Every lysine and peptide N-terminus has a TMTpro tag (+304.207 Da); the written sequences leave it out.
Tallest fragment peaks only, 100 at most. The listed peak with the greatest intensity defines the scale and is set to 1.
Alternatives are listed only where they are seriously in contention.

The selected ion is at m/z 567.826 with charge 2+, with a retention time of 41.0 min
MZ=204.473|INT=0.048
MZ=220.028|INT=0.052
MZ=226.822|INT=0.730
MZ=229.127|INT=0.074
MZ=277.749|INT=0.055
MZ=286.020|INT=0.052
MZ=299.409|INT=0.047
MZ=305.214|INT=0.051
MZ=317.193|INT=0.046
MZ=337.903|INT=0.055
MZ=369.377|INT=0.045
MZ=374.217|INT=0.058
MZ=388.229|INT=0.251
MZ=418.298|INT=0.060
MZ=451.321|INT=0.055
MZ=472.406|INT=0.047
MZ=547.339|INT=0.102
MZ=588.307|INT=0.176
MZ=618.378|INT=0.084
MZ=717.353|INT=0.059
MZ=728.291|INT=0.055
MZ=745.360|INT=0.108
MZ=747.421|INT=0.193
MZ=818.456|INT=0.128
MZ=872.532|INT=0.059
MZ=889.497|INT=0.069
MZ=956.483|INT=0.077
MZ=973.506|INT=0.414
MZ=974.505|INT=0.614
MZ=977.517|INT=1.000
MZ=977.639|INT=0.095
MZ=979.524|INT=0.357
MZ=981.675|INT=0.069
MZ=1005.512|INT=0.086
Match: LEAEAAAR (0.99)
Modifications: only the fixed ones; Molecular formula: C42[13C]7H84N12[15N]2O16; Matched intensity: 24%; Bond coverage: 6 of 7; Taxon: Bdellovibrio bacteriovorus; Measured neutral mass: 1133.637 Da; Residues the ladder does not order: A7-R8
Peak annotations: 229.13 -> y2-NH3+; 305.21 -> tag ion; 317.19 -> y3+; 388.23 -> y4+; 418.30 -> b1+; 547.34 -> b2+; 588.31 -> y6+; 618.38 -> b3+; 717.35 -> y7+; 747.42 -> b4+; 818.46 -> b5+; 889.50 -> b6+

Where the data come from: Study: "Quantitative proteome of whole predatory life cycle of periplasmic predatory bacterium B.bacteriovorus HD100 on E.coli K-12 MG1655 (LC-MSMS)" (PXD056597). Sample origin: Bdellovibrio bacteriovorus HD100. Sample conditions: strain: HD100 and K-12 MG1655; material: cell pellet; genotype: wild type; medium: Ca/HEPES buffer. Digestion was done with trypsin. Measurements were performed with Orbitrap Fusion Lumos as the instrument.